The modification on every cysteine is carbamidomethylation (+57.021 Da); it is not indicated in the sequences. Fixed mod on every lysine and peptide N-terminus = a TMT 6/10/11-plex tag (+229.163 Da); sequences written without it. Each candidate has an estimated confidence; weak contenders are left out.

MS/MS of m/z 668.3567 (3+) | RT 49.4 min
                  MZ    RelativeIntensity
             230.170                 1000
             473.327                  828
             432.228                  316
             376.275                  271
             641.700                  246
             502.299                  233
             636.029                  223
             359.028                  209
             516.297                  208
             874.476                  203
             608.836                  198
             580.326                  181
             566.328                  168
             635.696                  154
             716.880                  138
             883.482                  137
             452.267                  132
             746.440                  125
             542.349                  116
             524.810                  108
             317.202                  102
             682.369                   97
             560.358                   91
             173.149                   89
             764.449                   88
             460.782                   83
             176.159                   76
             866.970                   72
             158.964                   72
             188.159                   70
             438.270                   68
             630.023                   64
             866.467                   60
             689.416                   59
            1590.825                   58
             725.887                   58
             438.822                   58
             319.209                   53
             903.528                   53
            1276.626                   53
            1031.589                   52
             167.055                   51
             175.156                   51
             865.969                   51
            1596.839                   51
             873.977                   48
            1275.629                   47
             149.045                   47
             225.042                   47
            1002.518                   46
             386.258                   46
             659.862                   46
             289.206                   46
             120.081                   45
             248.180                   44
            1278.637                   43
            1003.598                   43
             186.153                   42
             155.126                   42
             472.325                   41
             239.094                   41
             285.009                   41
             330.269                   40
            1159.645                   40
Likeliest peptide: SDKNQQGFS[Phospho]PK
Probability: 0.99
Monoisotopic mass: 2002.0493 Da
Intensity explained: 57%
Backbone bonds with an ion: 9 of 10
Protein: Kinesin-like protein KIF15 (KIF15, Q9NS87)
Protein positions: 560-570
Precursor neutral mass: 2002.048 Da
Peak labels:
y1 +K	376.275
y2 +P	473.327
b1 +S	317.202
b2 +D	432.228
b4 +KN	903.528
b4^2	452.267
b5 +Q	1031.589
b5^2	516.297
b6 +Q	1159.645
b6^2	580.326
b7^2 +G	608.836
b8^2 +F	682.369
y3-H3PO4	542.349
y4-H3PO4	689.416
y5-H3PO4	746.440
b9-H3PO4^2	716.880
a1	289.206
a5	1003.598
prec-H3PO4^3	635.696
imm(F)	120.081
cleaved tag	230.170
prec-H3PO4^3+i	636.029

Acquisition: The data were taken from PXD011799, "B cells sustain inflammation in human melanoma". This sample is of Homo sapiens origin. Conditions of this sample: material: EBV-immortalized B cells (peripheral blood and tumor-associated); extract: TiO2 phosphopeptide enrichment; fraction: 9. Proteolytic enzyme: trypsin. Measured on Orbitrap Fusion Lumos (HCD).